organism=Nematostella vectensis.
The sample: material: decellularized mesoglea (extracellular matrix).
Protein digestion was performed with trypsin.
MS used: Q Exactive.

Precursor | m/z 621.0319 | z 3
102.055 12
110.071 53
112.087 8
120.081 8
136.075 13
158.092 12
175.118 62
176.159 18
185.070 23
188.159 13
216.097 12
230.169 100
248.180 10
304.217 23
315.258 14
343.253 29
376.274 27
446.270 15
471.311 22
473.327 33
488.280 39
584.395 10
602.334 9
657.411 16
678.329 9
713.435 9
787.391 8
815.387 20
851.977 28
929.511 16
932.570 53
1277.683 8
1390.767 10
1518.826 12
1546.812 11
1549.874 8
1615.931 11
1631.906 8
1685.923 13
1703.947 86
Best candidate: (+229.16)-IQLETDK(+229.16)ESLAR, 0.99
PTMs: a TMT 6/10/11-plex tag on the N-terminus and a TMT 6/10/11-plex tag on K7; Elemental formula: C75[13C]8H143N19[15N]2O26; Intensity explained: 46%; Protein's organism: Nematostella vectensis; Observed mass: 1860.074 Da; Order not shown by the fragments: T5-D6, K7-E8, S9-L10
Peak annotations:
102.055 12 immonium E
110.071 53 ?
112.087 8 immonium R-NH3
120.081 8 ?
136.075 13 ?
158.092 12 y1-NH3
175.118 62 y1
176.159 18 ?
185.070 23 ?
188.159 13 ?
216.097 12 ?
230.169 100 cleaved tag
248.180 10 ?
304.217 23 ?
315.258 14 a1
343.253 29 b1
376.274 27 ?
446.270 15 y4
471.311 22 b2
473.327 33 ?
488.280 39 ?
584.395 10 b3
602.334 9 internal DK(+229.16)E
657.411 16 ?
678.329 9 ?
713.435 9 b4
787.391 8 ?
815.387 20 ?
851.977 28 ?
929.511 16 b6
932.570 53 y6
1277.683 8 y9
1390.767 10 y10
1518.826 12 y11
1546.812 11 ?
1549.874 8 ?
1615.931 11 b10
1631.906 8 ?
1685.923 13 ?
1703.947 86 ?